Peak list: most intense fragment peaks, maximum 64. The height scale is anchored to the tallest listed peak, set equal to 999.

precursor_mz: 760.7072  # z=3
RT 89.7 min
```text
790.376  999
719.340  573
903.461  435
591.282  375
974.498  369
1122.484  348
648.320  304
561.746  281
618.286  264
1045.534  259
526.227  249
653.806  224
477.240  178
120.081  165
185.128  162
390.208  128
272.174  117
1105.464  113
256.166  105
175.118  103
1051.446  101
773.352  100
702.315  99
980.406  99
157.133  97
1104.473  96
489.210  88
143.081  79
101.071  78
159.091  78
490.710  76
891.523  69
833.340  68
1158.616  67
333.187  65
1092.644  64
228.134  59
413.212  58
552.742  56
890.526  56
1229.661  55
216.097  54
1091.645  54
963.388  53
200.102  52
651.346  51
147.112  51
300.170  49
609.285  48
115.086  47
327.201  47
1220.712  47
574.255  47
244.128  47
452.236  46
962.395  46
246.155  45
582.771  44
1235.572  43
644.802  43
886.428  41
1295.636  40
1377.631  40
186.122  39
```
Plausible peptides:
  AATNMTDQFAALAAIAQNSGSAR | firm
Calculated monoisotopic mass: 2279.0964 Da; Explained intensity: 71%; Bonds covered: 18 of 22; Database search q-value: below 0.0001; Protein: Peptidase M1 leukotriene A4 hydrolase/aminopeptidase C-terminal domain-containing protein (AXG93_3102s1340, A0A176W8A8); Precursor neutral mass: 2279.100 Da; Order not fixed by the main ion series: N4-M5, T6-Q8
Peak annotations: 790.38 (y8), 719.34 (y7), 903.46 (y9), 591.28 (y6), 974.50 (y10), 1122.48 (b11), 1045.53 (y11), 477.24 (y5), 120.08 (imm. F), 185.13 (int AL), 390.21 (y4), 1105.46 (b11-NH3), 256.17 (int AAL), 175.12 (y1), 1051.45 (b10), 773.35 (y8-NH3), 702.32 (y7-NH3), 980.41 (b9), 157.13 (int AL-CO), 1104.47 (b11-H2O), 489.21 (b5), 143.08 (b2), 101.07 (imm. Q), 833.34 (b8), 1158.62 (y12), 333.19 (y3), 1229.66 (y13), 216.10 (int TN), 963.39 (b9-NH3), 200.10 (int AQ), 115.09 (a2), 327.20 (int AALA), 574.26 (y6-NH3), 244.13 (b3), 452.24 (y9²⁺), 962.40 (b9-H2O), 246.16 (y2), 1235.57 (b12), 886.43 (y9-NH3), 1377.63 (b14)

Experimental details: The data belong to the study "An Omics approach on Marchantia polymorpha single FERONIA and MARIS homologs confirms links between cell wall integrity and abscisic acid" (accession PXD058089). Sample source (organism): Marchantia polymorpha. Sample conditions: run type: fraction series; material: thallus with rhizoids; pooled conditions: Tak-1, Tak-2, Mpfer-1, Mpmri-1; extract: strong cation exchange fractionation; fraction: SCX fraction 8. Digestion enzyme: trypsin. These are HCD spectra acquired on Q Exactive Plus.